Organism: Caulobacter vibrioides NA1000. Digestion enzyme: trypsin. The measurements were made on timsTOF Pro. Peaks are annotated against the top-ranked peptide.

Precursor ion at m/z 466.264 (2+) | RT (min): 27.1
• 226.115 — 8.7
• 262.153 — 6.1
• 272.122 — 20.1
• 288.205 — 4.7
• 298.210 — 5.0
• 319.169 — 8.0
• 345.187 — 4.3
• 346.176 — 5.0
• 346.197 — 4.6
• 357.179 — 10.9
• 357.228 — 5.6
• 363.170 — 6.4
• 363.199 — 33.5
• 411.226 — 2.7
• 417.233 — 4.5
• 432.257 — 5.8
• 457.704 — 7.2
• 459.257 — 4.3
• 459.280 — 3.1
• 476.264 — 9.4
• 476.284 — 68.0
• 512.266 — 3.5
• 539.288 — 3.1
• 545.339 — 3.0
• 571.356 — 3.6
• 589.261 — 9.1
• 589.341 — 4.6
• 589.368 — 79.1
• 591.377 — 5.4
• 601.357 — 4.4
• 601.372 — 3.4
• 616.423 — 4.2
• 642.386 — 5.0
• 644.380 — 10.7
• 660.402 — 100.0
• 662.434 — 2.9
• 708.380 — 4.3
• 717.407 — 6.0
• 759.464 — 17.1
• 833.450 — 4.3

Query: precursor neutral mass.
Result 930.513 Da; calc: (m/z − 1.00728) × 2.

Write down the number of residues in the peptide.
It contains 9 residues.

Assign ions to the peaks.
262.153 y2
363.199 y3
476.284 y4
589.368 y5
660.402 y6
759.464 y7
272.122 b3
345.187 y3-H2O
346.176 y3-NH3
459.257 y4-NH3
571.356 y5-H2O
642.386 y6-H2O

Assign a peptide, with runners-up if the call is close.
GDVALLTSR
Estimated probability: 0.99

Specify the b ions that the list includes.
b3.

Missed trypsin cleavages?
No, none.

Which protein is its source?
Aminoacyl peptidase (CCNA_02753, A0A0H3C9W9), residues 392 to 400.